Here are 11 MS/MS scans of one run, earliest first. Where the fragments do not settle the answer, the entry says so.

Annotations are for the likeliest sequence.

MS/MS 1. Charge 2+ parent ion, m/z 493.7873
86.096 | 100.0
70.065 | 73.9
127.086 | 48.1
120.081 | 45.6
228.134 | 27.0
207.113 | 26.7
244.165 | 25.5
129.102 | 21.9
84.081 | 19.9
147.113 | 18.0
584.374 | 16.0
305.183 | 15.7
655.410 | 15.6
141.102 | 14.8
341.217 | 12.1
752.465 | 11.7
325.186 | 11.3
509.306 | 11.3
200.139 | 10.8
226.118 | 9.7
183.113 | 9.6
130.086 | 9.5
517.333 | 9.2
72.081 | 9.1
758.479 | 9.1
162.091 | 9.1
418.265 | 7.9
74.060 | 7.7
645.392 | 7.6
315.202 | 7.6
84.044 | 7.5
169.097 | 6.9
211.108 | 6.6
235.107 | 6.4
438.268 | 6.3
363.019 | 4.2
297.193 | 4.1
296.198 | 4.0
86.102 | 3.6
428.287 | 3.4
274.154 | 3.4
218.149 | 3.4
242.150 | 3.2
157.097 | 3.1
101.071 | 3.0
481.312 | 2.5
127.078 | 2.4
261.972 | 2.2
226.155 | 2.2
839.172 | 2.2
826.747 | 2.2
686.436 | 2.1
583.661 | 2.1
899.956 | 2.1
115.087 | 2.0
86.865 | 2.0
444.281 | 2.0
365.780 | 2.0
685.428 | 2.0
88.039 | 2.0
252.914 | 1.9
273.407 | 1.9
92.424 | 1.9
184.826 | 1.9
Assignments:
70.065	immonium P
72.081	immonium V
84.081	immonium K-NH3
86.096	immonium L/I
120.081	immonium F
129.102	y1-H2O
130.086	y1-NH3
141.102	PA-CO internal
147.113	y1
157.097	GV internal
169.097	PA internal
207.113	a2
226.118	PAG internal
226.155	y2-H2O
235.107	b2
244.165	y2
297.193	y3-H2O
315.202	y3
325.186	PAGV internal
428.287	y4
438.268	PAGVL internal
509.306	PAGVLA internal
584.374	y6
655.410	y7
752.465	y8
Proposed peptide: FSPAGVLAPK
Match probability: 99%
Mods: none
Explained intensity: 66%
Order not fixed by the main ion series: F1-S2, G5-V6
Likely co-fragmented peptide: LNIQVISAK, charge 2, m/z 493.31; its peaks: y2 218.149, b2 228.134, y3 305.183, b3 341.217, y4 418.265, y5 517.333, y6 645.392, y7 758.479

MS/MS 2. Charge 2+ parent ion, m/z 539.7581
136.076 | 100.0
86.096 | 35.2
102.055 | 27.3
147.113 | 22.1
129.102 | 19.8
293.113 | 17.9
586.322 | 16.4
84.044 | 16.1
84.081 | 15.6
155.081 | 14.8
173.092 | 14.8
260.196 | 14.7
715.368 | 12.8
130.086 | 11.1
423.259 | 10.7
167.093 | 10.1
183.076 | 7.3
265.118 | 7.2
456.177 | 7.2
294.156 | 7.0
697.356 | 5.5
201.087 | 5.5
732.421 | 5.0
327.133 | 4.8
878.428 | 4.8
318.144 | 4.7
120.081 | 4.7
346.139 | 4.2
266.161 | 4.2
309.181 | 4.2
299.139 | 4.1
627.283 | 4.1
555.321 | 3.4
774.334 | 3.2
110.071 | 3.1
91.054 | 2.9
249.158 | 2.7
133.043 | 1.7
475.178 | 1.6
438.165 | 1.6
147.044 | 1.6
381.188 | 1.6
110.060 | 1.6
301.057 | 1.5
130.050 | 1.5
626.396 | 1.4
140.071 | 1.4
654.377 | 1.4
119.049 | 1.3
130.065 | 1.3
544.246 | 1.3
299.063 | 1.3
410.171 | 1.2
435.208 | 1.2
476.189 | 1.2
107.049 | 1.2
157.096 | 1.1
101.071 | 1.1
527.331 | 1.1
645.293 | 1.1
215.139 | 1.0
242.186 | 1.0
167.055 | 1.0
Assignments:
84.044	immonium E-H2O
84.081	immonium K-NH3
86.096	immonium L/I
102.055	a1
129.102	y1-H2O
130.086	y1-NH3
136.076	immonium Y
147.113	y1
173.092	a2
183.076	b2-H2O
201.087	b2
242.186	y2-H2O
260.196	y2
265.118	YE-CO internal
293.113	YE internal
299.139	YY-CO internal
327.133	YY internal
346.139	b3-H2O
423.259	y3
438.165	YEY-H2O internal
456.177	YEY internal
475.178	b4-H2O
586.322	y4
697.356	y5-H2O
715.368	y5
878.428	y6
Proposed peptide: EAYEYYLK
Match probability: 99%
Mods: none
Explained intensity: 79%
Order not fixed by the main ion series: E1-A2

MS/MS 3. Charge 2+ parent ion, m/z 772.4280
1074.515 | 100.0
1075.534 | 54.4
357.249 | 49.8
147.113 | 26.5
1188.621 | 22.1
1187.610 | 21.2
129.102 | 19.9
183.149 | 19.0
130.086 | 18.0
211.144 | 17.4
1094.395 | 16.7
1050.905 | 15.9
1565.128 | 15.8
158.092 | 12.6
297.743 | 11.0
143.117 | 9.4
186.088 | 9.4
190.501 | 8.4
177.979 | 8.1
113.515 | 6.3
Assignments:
129.102	y1-H2O
130.086	y1-NH3
147.113	y1
183.149	LP-CO internal
211.144	LP internal
357.249	y3
1074.515	b10
1187.610	b11
1188.621	b11 iso1
Proposed peptide: SVVGRYPAEDLPIK
Match probability: 60%

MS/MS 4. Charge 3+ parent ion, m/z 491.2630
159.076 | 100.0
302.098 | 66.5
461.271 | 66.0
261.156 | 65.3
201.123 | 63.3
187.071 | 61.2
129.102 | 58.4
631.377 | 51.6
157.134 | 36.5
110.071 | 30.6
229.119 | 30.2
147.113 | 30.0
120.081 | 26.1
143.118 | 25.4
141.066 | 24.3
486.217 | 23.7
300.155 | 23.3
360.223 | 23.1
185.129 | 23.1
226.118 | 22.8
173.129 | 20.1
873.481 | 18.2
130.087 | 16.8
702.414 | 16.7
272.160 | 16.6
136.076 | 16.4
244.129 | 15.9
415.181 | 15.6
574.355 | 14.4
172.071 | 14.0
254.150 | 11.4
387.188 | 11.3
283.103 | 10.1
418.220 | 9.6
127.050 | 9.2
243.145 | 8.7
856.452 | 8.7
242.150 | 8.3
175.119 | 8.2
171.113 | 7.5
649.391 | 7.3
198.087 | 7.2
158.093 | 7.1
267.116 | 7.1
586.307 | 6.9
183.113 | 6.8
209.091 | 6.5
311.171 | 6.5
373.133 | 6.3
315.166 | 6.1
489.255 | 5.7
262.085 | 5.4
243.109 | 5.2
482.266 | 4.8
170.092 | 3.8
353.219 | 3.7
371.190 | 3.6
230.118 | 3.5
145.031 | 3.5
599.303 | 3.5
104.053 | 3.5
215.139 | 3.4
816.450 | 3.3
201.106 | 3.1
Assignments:
129.102	y1-H2O
130.087	y1-NH3
143.118	LG-CO internal
147.113	y1
157.134	IA-CO internal
159.076	a2
171.113	LG internal
172.071	GN internal
173.129	TV-CO internal
183.113	TV-H2O internal
185.129	IA internal
187.071	b2
201.123	TV internal
215.139	IT internal
229.119	DI internal
242.150	ALG internal
243.109	GNA internal
243.145	y2-H2O
244.129	y2-NH3
254.150	GIT-H2O internal
261.156	y2
272.160	GIT internal
300.155	ADI internal
302.098	b3
315.166	TVN internal
360.223	y3
371.190	ADIA internal
387.188	a4
415.181	b4
461.271	y4
486.217	b5
574.355	y5
599.303	b6
631.377	y6
702.414	y7
816.450	y8
856.452	y9-NH3
873.481	y9
Proposed peptide: DADIALGNAGITVNK
Match probability: 50%
Alternative assignments: DADLALGNAGITVNK - 50%

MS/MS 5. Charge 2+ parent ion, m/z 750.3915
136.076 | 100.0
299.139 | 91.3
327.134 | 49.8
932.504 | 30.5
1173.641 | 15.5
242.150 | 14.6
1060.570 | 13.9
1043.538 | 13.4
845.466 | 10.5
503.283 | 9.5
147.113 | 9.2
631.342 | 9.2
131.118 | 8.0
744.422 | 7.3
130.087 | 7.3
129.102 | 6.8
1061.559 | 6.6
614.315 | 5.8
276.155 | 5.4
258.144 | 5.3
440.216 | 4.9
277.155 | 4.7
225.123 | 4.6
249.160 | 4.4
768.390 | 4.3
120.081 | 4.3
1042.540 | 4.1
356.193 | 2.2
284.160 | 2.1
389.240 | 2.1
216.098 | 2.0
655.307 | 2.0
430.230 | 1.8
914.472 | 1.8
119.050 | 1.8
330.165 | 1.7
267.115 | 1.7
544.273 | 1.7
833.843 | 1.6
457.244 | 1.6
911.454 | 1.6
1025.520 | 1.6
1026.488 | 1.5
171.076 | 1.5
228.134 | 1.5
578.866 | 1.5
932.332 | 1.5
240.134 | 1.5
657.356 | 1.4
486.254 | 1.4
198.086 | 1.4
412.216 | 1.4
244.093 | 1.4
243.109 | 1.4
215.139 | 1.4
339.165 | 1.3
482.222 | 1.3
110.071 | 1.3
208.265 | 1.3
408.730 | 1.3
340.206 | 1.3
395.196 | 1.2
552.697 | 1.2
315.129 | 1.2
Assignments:
129.102	y1-H2O
130.087	y1-NH3
136.076	immonium Y
147.113	y1
198.086	QS-H2O internal
215.139	TL internal
216.098	QS internal
228.134	NI internal
242.150	LQ internal
243.109	QN internal
249.160	YL-CO internal
258.144	y2-H2O
276.155	y2
277.155	YL internal
299.139	a2
327.134	b2
356.193	LQN internal
389.240	y3
412.216	a3
430.230	LQST internal
440.216	b3
457.244	TLQN internal
486.254	y4-NH3
503.283	y4
614.315	y5-NH3
631.342	y5
655.307	b5
744.422	y6
845.466	y7
932.504	y8
1042.540	y9-H2O
1043.538	y9-NH3
1060.570	y9
1173.641	y10
Proposed peptide: YYLQSTLQNIEK
Match probability: 99%
Mods: none
Explained intensity: 87%
Order not fixed by the main ion series: none

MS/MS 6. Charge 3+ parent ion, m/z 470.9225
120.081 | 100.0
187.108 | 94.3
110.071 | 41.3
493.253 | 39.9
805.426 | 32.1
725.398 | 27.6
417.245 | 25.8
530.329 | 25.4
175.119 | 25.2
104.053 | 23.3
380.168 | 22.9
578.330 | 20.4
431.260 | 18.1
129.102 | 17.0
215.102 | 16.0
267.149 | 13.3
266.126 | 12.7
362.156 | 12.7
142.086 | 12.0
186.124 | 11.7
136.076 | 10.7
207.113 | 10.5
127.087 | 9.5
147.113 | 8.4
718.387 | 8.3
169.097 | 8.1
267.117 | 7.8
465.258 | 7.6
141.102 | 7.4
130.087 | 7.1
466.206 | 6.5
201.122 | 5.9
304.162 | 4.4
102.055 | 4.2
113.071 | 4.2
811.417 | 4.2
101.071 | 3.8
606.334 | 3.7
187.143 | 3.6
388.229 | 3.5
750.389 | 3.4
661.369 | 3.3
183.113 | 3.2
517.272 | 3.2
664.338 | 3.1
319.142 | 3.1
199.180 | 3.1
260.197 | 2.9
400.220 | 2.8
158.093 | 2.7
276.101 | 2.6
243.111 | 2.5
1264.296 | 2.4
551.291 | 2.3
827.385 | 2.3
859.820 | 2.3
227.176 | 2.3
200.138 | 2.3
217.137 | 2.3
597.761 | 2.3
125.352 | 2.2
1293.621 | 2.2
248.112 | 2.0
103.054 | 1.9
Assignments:
101.071	immonium Q
102.055	immonium E
104.053	immonium M
110.071	immonium H
158.093	y1-NH3
175.119	y1
248.112	b2-H2O
266.126	b2
276.101	SGM internal
304.162	y2
362.156	b3-H2O
380.168	b3
400.220	y3-NH3
417.245	y3
465.258	a4
493.253	b4
530.329	y4
606.334	b5
661.369	y5
718.387	y6
750.389	b7
805.426	y7
Proposed peptide: HQNLLSGMLLER
Match probability: 99%
Mods: none
Explained intensity: 40%
Order not fixed by the main ion series: H1-Q2

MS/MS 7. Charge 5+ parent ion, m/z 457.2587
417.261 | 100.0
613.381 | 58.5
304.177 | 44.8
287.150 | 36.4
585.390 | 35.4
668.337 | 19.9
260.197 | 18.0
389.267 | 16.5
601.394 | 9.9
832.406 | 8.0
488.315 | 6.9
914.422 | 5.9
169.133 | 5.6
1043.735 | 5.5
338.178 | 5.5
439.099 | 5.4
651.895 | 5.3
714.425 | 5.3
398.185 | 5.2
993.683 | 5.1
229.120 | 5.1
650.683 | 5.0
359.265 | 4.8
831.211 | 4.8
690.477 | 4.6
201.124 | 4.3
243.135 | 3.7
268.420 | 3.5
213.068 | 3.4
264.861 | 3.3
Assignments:
201.124	VT internal
229.120	EV internal
243.135	LE internal
260.197	y2
287.150	b2-NH3
304.177	b2
359.265	y3
389.267	a3
417.261	b3
585.390	a5
601.394	y5
613.381	b5
668.337	PGDRLE internal
714.425	b6
Proposed peptide: FRIPVTPGDRLEYHLEVLK
Match probability: 90%
Mods: none
Explained intensity: 81%
Order not fixed by the main ion series: F1-R2, P4-V5, P7-H14, L15-E16, L18-K19

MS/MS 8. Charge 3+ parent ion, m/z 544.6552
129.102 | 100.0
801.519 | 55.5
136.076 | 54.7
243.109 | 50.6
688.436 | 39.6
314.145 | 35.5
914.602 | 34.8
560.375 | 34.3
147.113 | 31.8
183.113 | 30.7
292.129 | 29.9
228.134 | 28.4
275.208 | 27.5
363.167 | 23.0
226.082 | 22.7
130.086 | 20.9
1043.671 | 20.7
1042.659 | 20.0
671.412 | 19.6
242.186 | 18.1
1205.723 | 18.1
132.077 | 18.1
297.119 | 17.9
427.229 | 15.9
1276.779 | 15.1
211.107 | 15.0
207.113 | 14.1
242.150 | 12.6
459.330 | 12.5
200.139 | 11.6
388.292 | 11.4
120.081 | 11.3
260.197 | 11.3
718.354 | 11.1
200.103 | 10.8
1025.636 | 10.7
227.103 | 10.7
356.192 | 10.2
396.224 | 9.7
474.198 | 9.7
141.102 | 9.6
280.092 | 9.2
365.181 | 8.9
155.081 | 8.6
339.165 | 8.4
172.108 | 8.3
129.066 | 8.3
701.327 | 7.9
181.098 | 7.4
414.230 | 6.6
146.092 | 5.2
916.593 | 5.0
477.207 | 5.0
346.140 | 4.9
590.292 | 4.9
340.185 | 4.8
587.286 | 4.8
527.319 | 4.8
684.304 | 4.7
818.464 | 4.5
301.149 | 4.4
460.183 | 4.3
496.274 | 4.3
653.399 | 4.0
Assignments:
129.102	y1-H2O
130.086	y1-NH3
136.076	immonium Y
147.113	y1
172.108	QA-CO internal
200.103	QA internal
200.139	a2
211.107	b2-NH3
228.134	b2
242.150	QI internal
242.186	LK internal
243.109	NQ internal
275.208	y2
292.129	YQ internal
301.149	QTA internal
314.145	NQA internal
339.165	b3-NH3
356.192	b3
363.167	QAY internal
388.292	y3
427.229	b4
459.330	y4
477.207	NQAY internal
560.375	y5
590.292	b5
671.412	y6-NH3
688.436	y6
701.327	b6-NH3
718.354	b6
801.519	y7
914.602	y8
1025.636	y9-NH3
1042.659	y9
1043.671	y9 iso1
1205.723	y10
Proposed peptide: LNQAYQILQTALKK
Match probability: 55%
Alternative assignments: INQAYQILQTALKK - 40%

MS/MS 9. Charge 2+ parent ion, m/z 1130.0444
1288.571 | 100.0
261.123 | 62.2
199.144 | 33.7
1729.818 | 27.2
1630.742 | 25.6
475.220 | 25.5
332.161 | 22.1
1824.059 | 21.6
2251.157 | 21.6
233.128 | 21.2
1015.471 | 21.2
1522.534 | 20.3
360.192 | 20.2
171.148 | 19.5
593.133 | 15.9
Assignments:
171.148	a2
199.144	b2
233.128	PY-CO internal
261.123	PY internal
332.161	APY internal
360.192	PYV internal
475.220	PYVD internal
1015.471	y8
1288.571	y11
1630.742	y14
1729.818	y15
Proposed peptide: VVAPYVDNLGSEEEGYYNLK
Match probability: 90%
Mods: none
Explained intensity: 83%
Order not fixed by the main ion series: A3-Y5, D7-L9, G10-E12, E13-K20

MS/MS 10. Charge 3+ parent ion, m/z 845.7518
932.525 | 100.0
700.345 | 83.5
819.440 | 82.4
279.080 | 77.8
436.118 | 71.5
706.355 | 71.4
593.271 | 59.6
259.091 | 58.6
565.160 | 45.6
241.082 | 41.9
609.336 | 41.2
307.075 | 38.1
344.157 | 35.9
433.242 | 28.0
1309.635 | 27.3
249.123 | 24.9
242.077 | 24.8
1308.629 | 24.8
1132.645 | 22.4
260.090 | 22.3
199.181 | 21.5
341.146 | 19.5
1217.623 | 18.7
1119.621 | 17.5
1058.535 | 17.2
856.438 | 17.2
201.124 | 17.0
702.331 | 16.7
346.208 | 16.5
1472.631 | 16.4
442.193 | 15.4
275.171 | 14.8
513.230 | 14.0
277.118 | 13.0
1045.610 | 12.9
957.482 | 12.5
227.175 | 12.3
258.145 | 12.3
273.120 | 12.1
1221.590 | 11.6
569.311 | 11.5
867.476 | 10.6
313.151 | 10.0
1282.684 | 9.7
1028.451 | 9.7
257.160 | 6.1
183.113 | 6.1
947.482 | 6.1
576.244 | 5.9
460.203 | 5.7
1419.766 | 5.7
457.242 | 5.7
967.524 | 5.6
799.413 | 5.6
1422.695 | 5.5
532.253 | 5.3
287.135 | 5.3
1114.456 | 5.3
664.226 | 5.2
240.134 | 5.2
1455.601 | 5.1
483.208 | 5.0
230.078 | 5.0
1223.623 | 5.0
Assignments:
242.077	b3-H2O
257.160	y2-H2O
258.145	y2-NH3
260.090	b3
275.171	y2
287.135	SAQ internal
341.146	b4-H2O
344.157	TAGN internal
346.208	y3
433.242	y4
442.193	b5-H2O
460.203	b5
513.230	b6-H2O
576.244	y5-NH3
593.271	y5
706.355	y6
819.440	y7
932.525	y8
1045.610	y9
1132.645	y10
1472.631	b17-H2O
Proposed peptide: DGSVTAGNSSGINDGASIIILC[Carbamidomethyl]SAQK
Match probability: 90%
Mods: carbamidomethylation on C22
Explained intensity: 41%
Order not fixed by the main ion series: D1-S3, V4-T5, A6-A16, Q25-K26

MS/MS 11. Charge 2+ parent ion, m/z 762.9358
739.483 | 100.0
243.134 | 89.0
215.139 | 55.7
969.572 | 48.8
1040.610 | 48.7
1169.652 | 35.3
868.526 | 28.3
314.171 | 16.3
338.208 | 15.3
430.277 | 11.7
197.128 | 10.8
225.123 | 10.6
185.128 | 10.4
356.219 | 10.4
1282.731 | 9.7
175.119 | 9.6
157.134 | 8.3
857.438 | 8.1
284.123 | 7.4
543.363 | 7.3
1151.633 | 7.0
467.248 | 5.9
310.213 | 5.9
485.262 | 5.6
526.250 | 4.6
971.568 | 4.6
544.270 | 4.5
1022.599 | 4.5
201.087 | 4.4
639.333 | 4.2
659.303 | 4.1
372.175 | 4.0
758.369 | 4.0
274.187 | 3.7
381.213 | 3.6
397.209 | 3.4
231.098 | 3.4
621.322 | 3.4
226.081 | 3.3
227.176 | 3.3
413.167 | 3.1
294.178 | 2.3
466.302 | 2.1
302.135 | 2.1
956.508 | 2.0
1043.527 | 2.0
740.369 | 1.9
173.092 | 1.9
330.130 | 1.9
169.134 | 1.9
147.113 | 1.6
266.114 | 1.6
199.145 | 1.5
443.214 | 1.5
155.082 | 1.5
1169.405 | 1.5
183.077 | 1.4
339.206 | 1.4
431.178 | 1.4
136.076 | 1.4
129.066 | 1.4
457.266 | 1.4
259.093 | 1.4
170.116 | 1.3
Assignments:
155.082	AT-H2O internal
169.134	PV-CO internal
173.092	AT internal
175.119	y1
183.077	EA-H2O internal
197.128	PV internal
199.145	VV internal
201.087	EA internal
215.139	a2
225.123	b2-H2O
227.176	LL internal
231.098	TE internal
243.134	b2
274.187	y2
284.123	EAT-H2O internal
302.135	EAT internal
310.213	PVL internal
314.171	LEA internal
338.208	b3-H2O
356.219	b3
430.277	y4
431.178	EATE internal
457.266	a4
466.302	PVLGV internal
467.248	b4-H2O
485.262	b4
543.363	y5
639.333	b6-H2O
739.483	y7
868.526	y8
969.572	y9
1022.599	y10-H2O
1040.610	y10
1151.633	y11-H2O
1169.652	y11
1282.731	y12
Proposed peptide: ELLEATEPVLGVVR
Match probability: 99%
Mods: none
Explained intensity: 86%
Order not fixed by the main ion series: E1-L2, P8-V9, G11-V12
Likely co-fragmented peptide: ALVGQDSSLENQSVVVDYSFK, charge 3, m/z 762.38; its peaks: y1 147.113, b2 185.128, y3 381.213, y5 659.303, b8 758.369, y7 857.438, y8 956.508

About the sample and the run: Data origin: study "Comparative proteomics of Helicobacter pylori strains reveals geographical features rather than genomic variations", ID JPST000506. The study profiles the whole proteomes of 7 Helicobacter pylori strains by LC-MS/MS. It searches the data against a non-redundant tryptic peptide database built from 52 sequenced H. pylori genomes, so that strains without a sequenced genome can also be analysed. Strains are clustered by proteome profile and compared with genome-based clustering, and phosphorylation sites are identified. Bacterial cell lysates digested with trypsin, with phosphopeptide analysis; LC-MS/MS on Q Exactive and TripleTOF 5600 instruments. The proteins were cleaved with trypsin.